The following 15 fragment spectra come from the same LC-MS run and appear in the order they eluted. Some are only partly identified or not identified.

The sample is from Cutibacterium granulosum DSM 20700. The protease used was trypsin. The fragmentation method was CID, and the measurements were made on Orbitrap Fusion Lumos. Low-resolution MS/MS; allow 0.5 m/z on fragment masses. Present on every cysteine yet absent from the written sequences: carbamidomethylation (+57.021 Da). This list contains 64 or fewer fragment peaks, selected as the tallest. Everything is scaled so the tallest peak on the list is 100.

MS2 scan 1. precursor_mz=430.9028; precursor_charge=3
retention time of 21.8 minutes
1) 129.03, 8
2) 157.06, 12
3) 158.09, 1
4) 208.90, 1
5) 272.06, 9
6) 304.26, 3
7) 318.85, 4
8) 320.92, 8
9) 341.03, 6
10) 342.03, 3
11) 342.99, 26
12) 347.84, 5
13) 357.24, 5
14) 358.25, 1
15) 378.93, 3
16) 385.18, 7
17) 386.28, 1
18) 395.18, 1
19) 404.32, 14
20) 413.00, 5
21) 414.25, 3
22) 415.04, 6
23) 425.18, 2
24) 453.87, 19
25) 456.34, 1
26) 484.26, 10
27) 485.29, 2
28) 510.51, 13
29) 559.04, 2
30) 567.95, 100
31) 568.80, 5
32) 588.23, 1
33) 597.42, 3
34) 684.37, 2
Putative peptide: GVDLVISGHTHR
Conf.: almost certain, 99%
Close rivals: none
Modifications: none | Elemental formula: C55H91N19O17 | Precursor mass error: +2.0 ppm
What each peak is:
- a2, 129.03
- b2 or y1-18, 157.06
- b3, 272.06
- y5(2+), 304.26
- b7(2+), 342.99
- y6(2+), 347.84
- a4, 357.24
- b4, 385.18
- b4 isotope, 386.28
- y7(2+), 404.32
- y8(2+), 453.87
- b5, 484.26
- b5 isotope, 485.29
- y9(2+), 510.51
- y10(2+), 567.95
- b6, 597.42
- b7, 684.37

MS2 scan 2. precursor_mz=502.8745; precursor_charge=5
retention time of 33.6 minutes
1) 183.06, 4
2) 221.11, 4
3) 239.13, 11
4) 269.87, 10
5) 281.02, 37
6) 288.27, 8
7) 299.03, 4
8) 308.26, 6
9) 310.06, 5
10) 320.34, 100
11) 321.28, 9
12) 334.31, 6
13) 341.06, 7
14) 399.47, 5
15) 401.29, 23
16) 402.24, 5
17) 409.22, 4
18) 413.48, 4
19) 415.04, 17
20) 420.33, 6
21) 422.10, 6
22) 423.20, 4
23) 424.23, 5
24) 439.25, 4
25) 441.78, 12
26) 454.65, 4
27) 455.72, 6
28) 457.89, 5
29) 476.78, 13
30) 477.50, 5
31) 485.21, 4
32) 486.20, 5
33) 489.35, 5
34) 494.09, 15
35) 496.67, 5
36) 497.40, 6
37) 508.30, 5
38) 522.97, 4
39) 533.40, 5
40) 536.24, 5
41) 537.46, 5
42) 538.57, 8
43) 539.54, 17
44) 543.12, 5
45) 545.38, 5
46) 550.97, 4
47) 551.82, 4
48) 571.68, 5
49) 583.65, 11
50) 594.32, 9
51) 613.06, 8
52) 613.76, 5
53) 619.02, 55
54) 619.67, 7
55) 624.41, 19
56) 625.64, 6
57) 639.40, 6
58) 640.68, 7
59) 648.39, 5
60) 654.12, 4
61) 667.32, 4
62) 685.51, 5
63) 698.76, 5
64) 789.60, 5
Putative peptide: QVVNLTNKWPDRHPADTHLLR
Conf.: highly likely, 90%
Close rivals: none
Modifications: none | Elemental formula: C111H176N36O31 | Precursor mass error: +2.3 ppm
What each peak is:
- y4(2+), 269.87
- y2, 288.27
- y5(2+), 320.34
- y3, 401.29
- y3 isotope, 402.24
- y12(3+), 476.78

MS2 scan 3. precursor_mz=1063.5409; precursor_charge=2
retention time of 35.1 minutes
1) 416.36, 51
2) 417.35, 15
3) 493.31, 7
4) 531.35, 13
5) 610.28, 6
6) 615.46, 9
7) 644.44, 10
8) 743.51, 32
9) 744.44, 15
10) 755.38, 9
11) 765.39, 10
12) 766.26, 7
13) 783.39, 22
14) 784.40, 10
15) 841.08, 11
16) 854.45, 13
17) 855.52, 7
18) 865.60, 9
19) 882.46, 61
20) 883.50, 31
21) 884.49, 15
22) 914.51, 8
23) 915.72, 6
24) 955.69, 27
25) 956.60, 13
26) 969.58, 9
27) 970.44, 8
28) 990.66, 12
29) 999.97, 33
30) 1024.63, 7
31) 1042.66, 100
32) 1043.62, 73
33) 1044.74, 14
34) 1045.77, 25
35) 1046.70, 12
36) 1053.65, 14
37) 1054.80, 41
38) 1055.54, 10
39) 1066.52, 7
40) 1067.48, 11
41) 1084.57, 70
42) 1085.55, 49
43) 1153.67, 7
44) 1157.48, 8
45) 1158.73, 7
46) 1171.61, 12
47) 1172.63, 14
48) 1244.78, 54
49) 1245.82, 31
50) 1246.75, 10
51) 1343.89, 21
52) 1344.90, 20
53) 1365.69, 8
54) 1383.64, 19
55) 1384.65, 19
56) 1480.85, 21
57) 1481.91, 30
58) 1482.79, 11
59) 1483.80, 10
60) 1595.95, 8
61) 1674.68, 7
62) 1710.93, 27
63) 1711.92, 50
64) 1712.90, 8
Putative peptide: GTTVSAEHVSDSPDVLDLRK
Conf.: almost certain, 99%
Close rivals: none
Modifications: none | Elemental formula: C89H148N26O34 | Precursor mass error: +1.0 ppm
What each peak is:
- y3, 416.36
- y3 isotope, 417.35
- y4, 531.35
- y5, 644.44
- y6, 743.51
- y6 isotope, 744.44
- a8, 755.38
- b8-18, 765.39
- b8, 783.39
- b8 isotope, 784.40
- y15(2+), 841.08
- a9, 854.45
- b9, 882.46
- b9 isotope, 883.50
- y8, 955.69
- y8 isotope, 956.60
- b10, 969.58
- b19(2+), 990.66
- y9-18, 1024.63
- y9, 1042.66
- y9 isotope, 1043.62
- parent-18(2+), 1054.80
- b11-18, 1066.52
- b11, 1084.57
- b11 isotope, 1085.55
- b12-18, 1153.67
- b12, 1171.61
- y11, 1244.78
- y11 isotope, 1245.82
- y12, 1343.89
- y12 isotope, 1344.90
- b14-18, 1365.69
- b14, 1383.64
- b14 isotope, 1384.65
- y13, 1480.85
- b16, 1595.95
- b17, 1710.93

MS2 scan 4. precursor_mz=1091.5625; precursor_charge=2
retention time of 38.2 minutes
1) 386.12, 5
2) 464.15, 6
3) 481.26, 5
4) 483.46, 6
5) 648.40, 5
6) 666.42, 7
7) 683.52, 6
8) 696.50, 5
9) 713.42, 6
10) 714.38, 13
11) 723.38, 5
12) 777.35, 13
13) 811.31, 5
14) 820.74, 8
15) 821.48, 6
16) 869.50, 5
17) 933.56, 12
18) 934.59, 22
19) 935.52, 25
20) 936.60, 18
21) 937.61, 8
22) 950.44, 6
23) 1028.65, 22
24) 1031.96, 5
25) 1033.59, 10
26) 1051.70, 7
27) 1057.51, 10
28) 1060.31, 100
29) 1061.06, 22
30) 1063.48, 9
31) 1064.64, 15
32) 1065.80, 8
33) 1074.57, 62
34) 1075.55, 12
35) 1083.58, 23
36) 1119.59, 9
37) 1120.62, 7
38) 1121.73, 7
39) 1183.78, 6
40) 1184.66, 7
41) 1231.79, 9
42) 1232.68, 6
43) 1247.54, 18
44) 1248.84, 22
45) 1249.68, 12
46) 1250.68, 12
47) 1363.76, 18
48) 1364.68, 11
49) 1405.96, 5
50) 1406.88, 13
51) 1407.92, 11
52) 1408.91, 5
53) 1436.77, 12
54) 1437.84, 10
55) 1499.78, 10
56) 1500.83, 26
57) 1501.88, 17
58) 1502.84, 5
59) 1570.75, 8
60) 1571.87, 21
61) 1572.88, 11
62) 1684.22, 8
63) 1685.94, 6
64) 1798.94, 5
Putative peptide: SNAILLAHDGASVGVGM(ox)GQVNR
Conf.: highly likely, 90%
Close rivals: none
Modifications: oxidation on M17 | Elemental formula: C90H152N30O31S | Precursor mass error: +6.6 ppm
What each peak is:
- b4, 386.12
- b5-18, 481.26
- b7-17, 666.42
- b7, 683.52
- y7, 777.35
- y9, 933.56
- b9, 935.52
- b9 isotope, 936.60
- b11, 1063.48
- y11, 1119.59
- y11 isotope, 1120.62
- b13-18, 1231.79
- y13, 1247.54
- b13, 1249.68
- b13 isotope, 1250.68
- y15, 1499.78
- y16, 1570.75

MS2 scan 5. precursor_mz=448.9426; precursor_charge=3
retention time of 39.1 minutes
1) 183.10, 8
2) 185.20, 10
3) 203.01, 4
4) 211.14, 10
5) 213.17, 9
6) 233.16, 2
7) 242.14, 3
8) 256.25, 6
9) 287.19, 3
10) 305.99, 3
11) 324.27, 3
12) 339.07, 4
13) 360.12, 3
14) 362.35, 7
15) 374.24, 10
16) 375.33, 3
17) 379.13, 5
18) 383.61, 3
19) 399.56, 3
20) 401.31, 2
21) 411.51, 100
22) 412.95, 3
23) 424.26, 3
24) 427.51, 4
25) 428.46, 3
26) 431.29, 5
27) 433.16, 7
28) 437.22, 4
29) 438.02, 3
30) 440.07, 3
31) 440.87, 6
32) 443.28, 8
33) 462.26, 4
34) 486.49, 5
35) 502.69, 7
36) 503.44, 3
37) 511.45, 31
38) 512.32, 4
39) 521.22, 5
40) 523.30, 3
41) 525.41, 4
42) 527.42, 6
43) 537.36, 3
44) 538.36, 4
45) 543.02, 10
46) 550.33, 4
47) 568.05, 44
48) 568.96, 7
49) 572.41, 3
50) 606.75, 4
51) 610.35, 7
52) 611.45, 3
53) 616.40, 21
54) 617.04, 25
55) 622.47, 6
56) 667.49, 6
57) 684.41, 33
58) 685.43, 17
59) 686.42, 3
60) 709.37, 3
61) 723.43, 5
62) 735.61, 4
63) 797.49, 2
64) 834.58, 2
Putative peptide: LPLQAVLVHQAR
Conf.: almost certain, 99%
Close rivals: none
Modifications: none | Elemental formula: C61H105N19O15 | Precursor mass error: +1.6 ppm
What each peak is:
- b2, 211.14
- b3, 324.27
- y3, 374.24
- y3 isotope, 375.33
- y11(3+) or y7(2+), 411.51
- y9(2+), 511.45
- b5, 523.30
- b10(2+), 550.33
- y10(2+), 568.05
- y5, 610.35
- y5 isotope, 611.45
- y11(2+), 616.40
- b6, 622.47
- y6, 723.43
- b8, 834.58

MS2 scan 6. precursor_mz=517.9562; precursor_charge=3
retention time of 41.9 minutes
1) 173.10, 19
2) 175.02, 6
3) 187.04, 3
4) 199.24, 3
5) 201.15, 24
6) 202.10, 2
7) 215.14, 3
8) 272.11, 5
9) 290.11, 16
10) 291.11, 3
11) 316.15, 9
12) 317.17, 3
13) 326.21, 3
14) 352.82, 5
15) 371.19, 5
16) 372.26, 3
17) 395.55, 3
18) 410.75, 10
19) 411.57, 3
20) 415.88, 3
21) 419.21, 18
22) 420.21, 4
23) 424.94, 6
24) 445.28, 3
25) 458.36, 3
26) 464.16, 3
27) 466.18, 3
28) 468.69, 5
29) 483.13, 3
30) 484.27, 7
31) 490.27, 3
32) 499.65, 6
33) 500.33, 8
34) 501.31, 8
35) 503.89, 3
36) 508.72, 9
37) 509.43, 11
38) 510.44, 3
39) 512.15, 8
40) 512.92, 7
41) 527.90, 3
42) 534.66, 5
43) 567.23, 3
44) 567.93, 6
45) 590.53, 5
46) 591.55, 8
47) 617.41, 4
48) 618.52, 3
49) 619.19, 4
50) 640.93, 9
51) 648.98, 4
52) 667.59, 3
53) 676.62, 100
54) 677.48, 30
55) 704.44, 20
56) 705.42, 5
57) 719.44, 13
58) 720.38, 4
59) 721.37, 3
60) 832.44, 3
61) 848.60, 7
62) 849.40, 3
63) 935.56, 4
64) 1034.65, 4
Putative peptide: TVAVLGHGISVVEDR
Conf.: almost certain, 99%
Close rivals: none
Modifications: none | Elemental formula: C67H114N20O22 | Precursor mass error: +3.3 ppm
What each peak is:
- a2, 173.10
- y1, 175.02
- b2, 201.15
- y2, 290.11
- b4, 371.19
- y3, 419.21
- y3 isotope, 420.21
- b9(2+), 424.94
- b5, 484.27
- y4-18, 500.33
- y4-17, 501.31
- b11-18(2+), 508.72
- y11(2+), 591.55
- y5, 617.41
- y12(2+), 640.93
- y13(2+), 676.62
- y6, 704.44
- y6 isotope, 705.42
- b9, 848.60
- b9 isotope, 849.40
- b10, 935.56
- b11, 1034.65

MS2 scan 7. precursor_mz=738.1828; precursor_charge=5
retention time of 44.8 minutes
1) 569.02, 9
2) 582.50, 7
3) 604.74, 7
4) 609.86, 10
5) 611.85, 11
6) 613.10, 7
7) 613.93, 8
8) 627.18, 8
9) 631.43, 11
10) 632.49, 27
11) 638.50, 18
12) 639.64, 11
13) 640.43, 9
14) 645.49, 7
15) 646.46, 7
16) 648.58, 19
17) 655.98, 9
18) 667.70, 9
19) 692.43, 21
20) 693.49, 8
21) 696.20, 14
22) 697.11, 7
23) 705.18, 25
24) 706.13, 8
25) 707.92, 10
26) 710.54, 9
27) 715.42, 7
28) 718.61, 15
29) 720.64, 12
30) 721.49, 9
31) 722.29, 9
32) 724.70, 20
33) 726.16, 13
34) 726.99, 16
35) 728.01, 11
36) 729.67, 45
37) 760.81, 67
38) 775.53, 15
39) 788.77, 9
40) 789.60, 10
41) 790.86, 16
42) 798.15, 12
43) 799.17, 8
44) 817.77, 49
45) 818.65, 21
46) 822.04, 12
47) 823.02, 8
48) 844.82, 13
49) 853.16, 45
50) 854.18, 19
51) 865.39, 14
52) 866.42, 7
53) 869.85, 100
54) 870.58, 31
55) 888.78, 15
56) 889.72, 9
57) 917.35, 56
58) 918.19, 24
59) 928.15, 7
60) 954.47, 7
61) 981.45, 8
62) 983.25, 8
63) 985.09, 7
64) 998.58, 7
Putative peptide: VLTDVSHPQGFNIGM(ox)NQGAAGGAGIAAHLHQHVLPR
Conf.: highly likely, 90%
Close rivals: none
Modifications: oxidation on M15 | Elemental formula: C160H252N52O47S | Precursor mass error: +3.5 ppm
What each peak is:
- y23(3+) or y14(2+), 760.81
- y16(2+), 817.77
- y17(2+), 853.16
- y18(2+), 888.78
- y19(2+), 917.35

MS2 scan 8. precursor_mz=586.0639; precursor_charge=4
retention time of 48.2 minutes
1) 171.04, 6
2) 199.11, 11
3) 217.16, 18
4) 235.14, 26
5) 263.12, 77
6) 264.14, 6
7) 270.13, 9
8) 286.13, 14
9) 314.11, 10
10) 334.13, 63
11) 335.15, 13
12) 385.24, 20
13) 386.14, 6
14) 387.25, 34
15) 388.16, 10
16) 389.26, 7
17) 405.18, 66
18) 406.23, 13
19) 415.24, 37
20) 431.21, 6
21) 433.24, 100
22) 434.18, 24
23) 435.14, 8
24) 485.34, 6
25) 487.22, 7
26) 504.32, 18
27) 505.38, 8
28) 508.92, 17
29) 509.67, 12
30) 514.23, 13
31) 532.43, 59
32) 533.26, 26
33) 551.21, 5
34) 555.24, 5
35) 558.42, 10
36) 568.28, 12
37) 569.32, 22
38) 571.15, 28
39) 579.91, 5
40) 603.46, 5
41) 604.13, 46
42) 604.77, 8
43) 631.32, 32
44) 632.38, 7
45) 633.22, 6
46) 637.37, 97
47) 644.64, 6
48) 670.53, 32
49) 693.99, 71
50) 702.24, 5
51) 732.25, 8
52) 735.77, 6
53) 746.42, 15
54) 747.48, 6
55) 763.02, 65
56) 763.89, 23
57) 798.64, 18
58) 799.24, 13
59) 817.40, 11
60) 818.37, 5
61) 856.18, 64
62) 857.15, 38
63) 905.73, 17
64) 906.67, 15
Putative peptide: FDAVVVDAPYGVVHAATSRPAAK
Conf.: almost certain, 99%
Close rivals: none
Modifications: none | Elemental formula: C106H165N29O31 | Precursor mass error: +1.6 ppm
What each peak is:
- b4(2+), 217.16
- a2, 235.14
- b2, 263.12
- b3, 334.13
- b4-18, 415.24
- b4, 433.24
- b4 isotope, 434.18
- a5, 504.32
- b5-18, 514.23
- b5, 532.43
- b5 isotope, 533.26
- y17(3+), 571.15
- y18(3+) or y12(2+), 604.13
- b6, 631.32
- b6 isotope, 632.38
- y19(3+), 637.37
- y21(3+), 693.99
- b7, 746.42
- b7 isotope, 747.48
- y15(2+), 763.02
- y16(2+), 798.64
- b8, 817.40
- b8 isotope, 818.37
- y17(2+), 856.18
- y18(2+), 905.73

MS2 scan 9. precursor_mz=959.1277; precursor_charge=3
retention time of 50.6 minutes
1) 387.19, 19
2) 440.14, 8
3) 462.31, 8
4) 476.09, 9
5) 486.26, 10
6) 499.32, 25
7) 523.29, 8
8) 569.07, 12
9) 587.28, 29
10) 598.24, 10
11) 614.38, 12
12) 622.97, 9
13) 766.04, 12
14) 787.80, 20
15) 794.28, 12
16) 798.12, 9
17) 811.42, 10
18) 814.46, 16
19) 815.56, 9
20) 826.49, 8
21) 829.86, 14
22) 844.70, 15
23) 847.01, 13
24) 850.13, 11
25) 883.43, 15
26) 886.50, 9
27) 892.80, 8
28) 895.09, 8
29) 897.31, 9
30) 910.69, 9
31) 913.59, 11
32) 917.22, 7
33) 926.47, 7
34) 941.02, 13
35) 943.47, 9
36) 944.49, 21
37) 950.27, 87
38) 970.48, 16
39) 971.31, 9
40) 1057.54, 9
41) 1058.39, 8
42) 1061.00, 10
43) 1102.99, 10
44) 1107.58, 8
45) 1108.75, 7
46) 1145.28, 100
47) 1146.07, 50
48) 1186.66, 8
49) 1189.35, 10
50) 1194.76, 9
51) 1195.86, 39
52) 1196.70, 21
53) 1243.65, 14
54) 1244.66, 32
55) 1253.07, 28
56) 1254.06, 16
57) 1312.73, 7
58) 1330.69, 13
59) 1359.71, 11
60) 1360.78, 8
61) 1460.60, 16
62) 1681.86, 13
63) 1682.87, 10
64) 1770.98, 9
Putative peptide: VTGLDTPAGAYHYGYDHSGSLVDAVGPR
Conf.: highly likely, 90%
Close rivals: none
Modifications: none | Elemental formula: C127H187N35O42 | Precursor mass error: +1.4 ppm
What each peak is:
- b5, 486.26
- y5, 499.32
- b6, 587.28
- y6, 614.38
- y8, 826.49
- y16(2+), 847.01
- b10, 883.43
- y26(3+), 892.80
- y9, 913.59
- y27(3+), 926.47
- b18-18(2+), 944.49
- y10, 970.48
- y10 isotope, 971.31
- y11, 1057.54
- y20(2+), 1061.00
- y22(2+), 1145.28
- y23-18(2+), 1186.66
- b23(2+), 1189.35
- y23(2+), 1195.86
- y24(2+), 1253.07
- b16, 1681.86
- b16 isotope, 1682.87

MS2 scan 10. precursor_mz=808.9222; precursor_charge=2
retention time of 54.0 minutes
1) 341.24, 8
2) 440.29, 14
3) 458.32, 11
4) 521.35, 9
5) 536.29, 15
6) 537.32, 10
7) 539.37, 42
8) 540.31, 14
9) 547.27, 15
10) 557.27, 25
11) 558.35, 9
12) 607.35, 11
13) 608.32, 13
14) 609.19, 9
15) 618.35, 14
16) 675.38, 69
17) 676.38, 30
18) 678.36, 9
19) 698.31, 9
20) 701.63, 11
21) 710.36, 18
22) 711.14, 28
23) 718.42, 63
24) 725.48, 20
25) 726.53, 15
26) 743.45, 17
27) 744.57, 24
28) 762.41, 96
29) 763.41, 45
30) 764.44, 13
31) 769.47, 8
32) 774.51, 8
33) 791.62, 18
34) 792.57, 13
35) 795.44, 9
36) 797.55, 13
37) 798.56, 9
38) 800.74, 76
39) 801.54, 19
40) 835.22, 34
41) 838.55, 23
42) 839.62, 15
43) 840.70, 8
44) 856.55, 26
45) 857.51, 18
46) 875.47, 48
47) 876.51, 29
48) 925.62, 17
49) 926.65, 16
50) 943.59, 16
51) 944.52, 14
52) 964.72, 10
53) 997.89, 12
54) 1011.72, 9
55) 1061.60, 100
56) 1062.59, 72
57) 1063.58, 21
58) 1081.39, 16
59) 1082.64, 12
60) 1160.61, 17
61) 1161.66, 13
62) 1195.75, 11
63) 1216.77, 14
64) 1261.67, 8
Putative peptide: AVVAVAVESLAAGGCSR
Conf.: highly likely, 85%
Close rivals: none
Modifications: only the fixed ones | Elemental formula: C67H117N21O23S | Precursor mass error: -3.3 ppm
What each peak is:
- b4, 341.24
- b5, 440.29
- y5, 536.29
- y6, 607.35
- y7, 678.36
- parent-17(2+), 800.74
- b14, 1195.75

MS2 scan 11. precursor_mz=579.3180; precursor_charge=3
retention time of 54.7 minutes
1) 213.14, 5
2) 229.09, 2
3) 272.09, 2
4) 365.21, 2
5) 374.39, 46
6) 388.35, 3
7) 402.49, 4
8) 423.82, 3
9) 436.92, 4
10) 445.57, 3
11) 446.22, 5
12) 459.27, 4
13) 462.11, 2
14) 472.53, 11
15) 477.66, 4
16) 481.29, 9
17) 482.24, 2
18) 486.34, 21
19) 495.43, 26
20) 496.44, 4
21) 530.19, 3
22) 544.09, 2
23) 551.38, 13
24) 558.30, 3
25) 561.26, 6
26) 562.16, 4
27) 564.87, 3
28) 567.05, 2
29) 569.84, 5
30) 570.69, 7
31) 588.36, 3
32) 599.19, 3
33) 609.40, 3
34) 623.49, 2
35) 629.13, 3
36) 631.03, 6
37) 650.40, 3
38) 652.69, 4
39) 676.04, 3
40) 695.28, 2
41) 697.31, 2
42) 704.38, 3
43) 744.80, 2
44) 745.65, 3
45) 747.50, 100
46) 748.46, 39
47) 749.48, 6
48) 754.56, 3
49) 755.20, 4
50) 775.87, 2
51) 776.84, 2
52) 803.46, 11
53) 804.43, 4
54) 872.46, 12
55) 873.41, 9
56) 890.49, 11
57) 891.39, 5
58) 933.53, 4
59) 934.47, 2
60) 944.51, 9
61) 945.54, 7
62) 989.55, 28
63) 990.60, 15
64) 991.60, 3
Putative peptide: VEFRDGVSVPVFGTVK
Conf.: almost certain, 99%
Close rivals: none
Modifications: none | Elemental formula: C80H126N20O23 | Precursor mass error: +1.0 ppm
What each peak is:
- b2, 229.09
- y7(2+), 374.39
- y8(2+), 423.82
- b9-18(2+), 486.34
- b9(2+), 495.43
- y5, 551.38
- y6, 650.40
- b6, 704.38
- y7, 747.50
- y7 isotope, 748.46
- y14(2+), 754.56
- b7, 803.46
- b7 isotope, 804.43
- b8-18, 872.46
- b8-18 isotope, 873.41
- b8, 890.49
- b8 isotope, 891.39
- y9, 933.53
- y9 isotope, 934.47
- b9, 989.55
- b9 isotope, 990.60

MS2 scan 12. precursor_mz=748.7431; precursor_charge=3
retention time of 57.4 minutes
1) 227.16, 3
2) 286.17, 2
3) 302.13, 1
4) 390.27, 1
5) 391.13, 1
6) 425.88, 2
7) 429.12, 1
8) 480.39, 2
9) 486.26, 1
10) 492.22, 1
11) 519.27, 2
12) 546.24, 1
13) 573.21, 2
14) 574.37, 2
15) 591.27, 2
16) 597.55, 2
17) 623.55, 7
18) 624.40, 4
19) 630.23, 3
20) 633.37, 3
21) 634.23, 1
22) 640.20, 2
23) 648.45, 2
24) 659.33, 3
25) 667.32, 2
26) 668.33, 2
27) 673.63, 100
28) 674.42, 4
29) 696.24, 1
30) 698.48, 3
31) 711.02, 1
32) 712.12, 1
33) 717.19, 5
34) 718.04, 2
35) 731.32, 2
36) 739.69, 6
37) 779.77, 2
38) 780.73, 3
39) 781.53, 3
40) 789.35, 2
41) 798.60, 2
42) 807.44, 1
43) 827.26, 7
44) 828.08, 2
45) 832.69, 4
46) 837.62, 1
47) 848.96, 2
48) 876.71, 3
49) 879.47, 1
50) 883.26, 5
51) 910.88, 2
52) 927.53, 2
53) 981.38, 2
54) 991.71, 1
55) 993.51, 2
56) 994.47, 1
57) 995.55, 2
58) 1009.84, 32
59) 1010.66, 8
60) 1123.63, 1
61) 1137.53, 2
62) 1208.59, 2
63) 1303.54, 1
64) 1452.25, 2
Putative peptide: IIPGVTSCVAGPELAGVPLTHR
Conf.: highly likely, 90%
Close rivals: none
Modifications: only the fixed ones | Elemental formula: C99H166N28O29S | Precursor mass error: -1.0 ppm
What each peak is:
- b2, 227.16
- y8(2+), 425.88
- y5, 623.55
- y13(2+), 659.33
- b7, 668.33
- y20(3+), 673.63
- y15(2+), 789.35
- y17(2+), 883.26
- y20(2+), 1009.84

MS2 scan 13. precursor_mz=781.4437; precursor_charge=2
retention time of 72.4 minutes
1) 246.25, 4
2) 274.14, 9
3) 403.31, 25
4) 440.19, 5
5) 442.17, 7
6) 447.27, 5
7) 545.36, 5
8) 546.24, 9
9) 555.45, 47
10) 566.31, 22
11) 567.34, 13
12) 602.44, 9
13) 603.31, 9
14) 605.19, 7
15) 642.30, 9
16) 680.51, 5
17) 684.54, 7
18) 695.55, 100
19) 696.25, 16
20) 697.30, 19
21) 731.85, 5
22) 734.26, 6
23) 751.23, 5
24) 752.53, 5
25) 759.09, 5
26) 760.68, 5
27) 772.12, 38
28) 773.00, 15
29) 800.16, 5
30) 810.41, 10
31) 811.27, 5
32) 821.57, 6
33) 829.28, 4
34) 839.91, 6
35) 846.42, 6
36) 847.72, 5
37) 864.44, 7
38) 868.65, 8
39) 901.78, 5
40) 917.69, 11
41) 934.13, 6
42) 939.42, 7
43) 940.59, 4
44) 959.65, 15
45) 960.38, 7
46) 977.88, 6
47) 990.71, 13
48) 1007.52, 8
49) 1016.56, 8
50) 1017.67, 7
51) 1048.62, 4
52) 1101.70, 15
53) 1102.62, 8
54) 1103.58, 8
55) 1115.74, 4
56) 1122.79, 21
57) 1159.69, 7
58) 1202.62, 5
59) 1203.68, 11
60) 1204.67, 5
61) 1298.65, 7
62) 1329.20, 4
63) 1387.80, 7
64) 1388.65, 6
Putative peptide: VFAEVVDVTGVVLSK
Conf.: almost certain, 99%
Close rivals: none
Modifications: none | Elemental formula: C72H120N16O22 | Precursor mass error: -2.2 ppm
What each peak is:
- b4, 447.27
- y5, 545.36
- b5, 546.24
- y6, 602.44
- parent-18(2+), 772.12
- y9, 917.69
- b9, 960.38
- y10, 1016.56
- y11, 1115.74
- y13-17, 1298.65
- a14, 1387.80

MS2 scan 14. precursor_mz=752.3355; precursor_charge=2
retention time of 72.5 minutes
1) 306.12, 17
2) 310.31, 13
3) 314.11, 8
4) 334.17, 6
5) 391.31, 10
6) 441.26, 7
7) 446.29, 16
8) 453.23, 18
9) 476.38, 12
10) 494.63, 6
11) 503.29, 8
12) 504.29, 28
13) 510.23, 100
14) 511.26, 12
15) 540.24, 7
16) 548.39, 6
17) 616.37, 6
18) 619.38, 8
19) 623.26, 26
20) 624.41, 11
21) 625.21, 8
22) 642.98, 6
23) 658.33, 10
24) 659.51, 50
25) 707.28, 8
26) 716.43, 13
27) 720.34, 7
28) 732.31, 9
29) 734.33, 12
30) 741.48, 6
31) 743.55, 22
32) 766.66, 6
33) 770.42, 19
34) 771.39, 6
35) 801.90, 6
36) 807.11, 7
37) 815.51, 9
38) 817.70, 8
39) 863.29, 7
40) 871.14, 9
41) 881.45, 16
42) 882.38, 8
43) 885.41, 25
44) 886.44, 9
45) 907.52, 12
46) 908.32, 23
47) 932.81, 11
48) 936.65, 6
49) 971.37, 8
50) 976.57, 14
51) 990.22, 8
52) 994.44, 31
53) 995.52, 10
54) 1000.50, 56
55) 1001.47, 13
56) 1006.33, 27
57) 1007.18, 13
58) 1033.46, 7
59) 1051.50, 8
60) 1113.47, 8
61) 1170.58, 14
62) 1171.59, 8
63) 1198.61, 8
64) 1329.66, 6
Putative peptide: GEFGLDDFLGM(ox)MR
Conf.: more likely than not, 80%
Close rivals: GEFGLDDFLGMM(ox)R (less likely, 15%)
Same sequence; the site is what is uncertain.
What each peak is for the leading candidate:
- y2 or a3, 306.12
- b3, 334.17
- b4, 391.31
- y3, 453.23
- a5, 476.38
- b5, 504.29
- y4, 510.23
- y4 isotope, 511.26
- y9-18(2+), 548.39
- b6, 619.38
- y5, 623.26
- y5 isotope, 624.41
- y11(2+), 659.51
- b7, 734.33
- parent-18(2+), 743.55
- y6, 770.42
- y6 isotope, 771.39
- b8-18, 863.29
- b8, 881.45
- b8 isotope, 882.38
- y7, 885.41
- y7 isotope, 886.44
- b9-18, 976.57
- b9, 994.44
- b9 isotope, 995.52
- y8, 1000.50
- y8 isotope, 1001.47
- b10-18, 1033.46
- b10, 1051.50
- y9, 1113.47
- y10, 1170.58
- y10 isotope, 1171.59
- b11, 1198.61
- b12, 1329.66

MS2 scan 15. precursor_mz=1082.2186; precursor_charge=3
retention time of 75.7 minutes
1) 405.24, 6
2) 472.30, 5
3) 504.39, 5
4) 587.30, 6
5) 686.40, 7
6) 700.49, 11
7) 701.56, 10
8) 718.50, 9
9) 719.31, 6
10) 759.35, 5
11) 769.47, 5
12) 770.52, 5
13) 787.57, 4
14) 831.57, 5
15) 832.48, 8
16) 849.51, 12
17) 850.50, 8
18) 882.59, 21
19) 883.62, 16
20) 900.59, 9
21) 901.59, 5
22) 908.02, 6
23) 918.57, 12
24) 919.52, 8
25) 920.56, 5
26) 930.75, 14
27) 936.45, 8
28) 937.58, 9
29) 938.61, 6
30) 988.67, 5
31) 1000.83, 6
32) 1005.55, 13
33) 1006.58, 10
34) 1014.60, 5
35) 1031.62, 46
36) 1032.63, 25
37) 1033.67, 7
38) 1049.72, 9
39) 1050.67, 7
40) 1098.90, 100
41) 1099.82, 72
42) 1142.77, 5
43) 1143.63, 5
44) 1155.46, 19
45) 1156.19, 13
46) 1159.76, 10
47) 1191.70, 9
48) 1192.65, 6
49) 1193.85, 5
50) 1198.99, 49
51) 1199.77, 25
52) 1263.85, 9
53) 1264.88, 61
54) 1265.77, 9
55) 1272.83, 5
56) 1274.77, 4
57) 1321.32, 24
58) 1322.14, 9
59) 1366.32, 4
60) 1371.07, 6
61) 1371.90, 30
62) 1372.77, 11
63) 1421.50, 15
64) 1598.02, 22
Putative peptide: YLQVTLMSIPVGESIGWEVHPETDQFLR
Conf.: highly likely, 90%
Close rivals: none
Modifications: none | Elemental formula: C148H226N36O44S | Precursor mass error: +2.0 ppm
What each peak is:
- b3, 405.24
- b4, 504.39
- b5-18, 587.30
- b6-18 or y18(3+), 700.49
- b6, 718.50
- b7-18, 831.57
- b7-17, 832.48
- b7, 849.51
- b7 isotope, 850.50
- b8-18, 918.57
- b8, 936.45
- y8, 1005.55
- y8 isotope, 1006.58
- b9-18, 1031.62
- b9-18 isotope, 1032.63
- b9, 1049.72
- b9 isotope, 1050.67
- y19(2+), 1098.90
- y20(2+), 1155.46
- y21(2+), 1198.99
- y24(2+), 1371.07